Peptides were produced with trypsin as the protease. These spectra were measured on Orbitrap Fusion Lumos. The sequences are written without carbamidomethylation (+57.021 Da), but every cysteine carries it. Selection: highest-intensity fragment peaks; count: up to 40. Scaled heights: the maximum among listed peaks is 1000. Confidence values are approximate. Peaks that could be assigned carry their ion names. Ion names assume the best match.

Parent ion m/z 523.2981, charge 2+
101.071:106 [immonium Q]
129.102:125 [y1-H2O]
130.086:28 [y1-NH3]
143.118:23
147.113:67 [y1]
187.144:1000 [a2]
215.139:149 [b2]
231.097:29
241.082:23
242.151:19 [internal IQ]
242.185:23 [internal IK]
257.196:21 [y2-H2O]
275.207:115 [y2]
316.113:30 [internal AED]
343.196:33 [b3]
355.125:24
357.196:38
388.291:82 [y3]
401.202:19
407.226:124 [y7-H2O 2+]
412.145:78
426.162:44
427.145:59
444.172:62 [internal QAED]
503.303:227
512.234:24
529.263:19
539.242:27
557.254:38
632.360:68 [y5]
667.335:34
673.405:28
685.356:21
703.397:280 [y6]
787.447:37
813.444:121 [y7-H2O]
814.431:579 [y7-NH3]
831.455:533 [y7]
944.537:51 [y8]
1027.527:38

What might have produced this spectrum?
TIQAEDIKK (confidence 0.99)